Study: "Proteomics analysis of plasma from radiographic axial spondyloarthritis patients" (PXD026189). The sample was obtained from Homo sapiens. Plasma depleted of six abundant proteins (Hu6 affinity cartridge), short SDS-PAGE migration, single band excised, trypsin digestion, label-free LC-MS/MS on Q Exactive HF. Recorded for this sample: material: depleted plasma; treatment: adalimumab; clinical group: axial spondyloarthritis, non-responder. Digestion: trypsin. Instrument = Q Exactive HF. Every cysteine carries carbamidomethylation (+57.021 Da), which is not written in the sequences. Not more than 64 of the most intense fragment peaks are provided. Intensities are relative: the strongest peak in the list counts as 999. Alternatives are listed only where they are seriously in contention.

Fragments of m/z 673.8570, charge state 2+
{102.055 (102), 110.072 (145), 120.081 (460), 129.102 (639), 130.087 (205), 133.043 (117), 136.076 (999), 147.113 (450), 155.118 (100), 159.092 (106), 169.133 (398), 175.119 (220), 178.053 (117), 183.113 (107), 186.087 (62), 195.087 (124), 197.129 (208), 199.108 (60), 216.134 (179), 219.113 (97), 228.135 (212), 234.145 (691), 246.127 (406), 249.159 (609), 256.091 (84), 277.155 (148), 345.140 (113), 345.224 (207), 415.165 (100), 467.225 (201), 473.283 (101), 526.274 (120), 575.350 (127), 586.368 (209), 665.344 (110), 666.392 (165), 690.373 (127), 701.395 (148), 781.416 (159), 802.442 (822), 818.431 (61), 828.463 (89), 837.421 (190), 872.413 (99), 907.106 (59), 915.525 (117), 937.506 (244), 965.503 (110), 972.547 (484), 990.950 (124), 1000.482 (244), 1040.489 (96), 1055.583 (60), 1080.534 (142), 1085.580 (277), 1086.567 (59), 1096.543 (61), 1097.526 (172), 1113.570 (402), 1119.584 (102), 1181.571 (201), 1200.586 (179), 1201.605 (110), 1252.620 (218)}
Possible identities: {"[Gln->pyro-Glu]-QLANGVDRYISK": "very high"}
Chemical formula: C59H95N17O19 | Calculated monoisotopic mass: 1345.6990 Da | Precursor error: +0.3 ppm | Bond coverage: 9 of 11 | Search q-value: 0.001 | From protein: Complement C3 (C3, P01024) | Order not fixed by the main ion series: Q1-A3
Peak labels: y1-H2O+ 129.102 | y1-NH3+ 130.087 | immonium Y 136.076 | y1+ 147.113 | a2+ 197.129 | y2-H2O+ 216.134 | y2+ 234.145 | b5+ 467.225 | y9++ 526.274 | prec-NH3++ 665.344 | y5+ 666.392 | y6+ 781.416 | b8+ 837.421 | y8+ 937.506 | b9+ 1000.482 | b10-NH3+ 1096.543 | b10+ 1113.570 | b11+ 1200.586
Further peaks fit a co-eluting peptide: LNM[Oxidation]GITDLQGLR (2+), giving y1+ 175.119 | b2+ 228.135 | y3+ 345.224 | y4+ 473.283 | y5+ 586.368 | y6+ 701.395 | y7+ 802.442 | y8+ 915.525 | y9+ 972.547 | y10+ 1119.584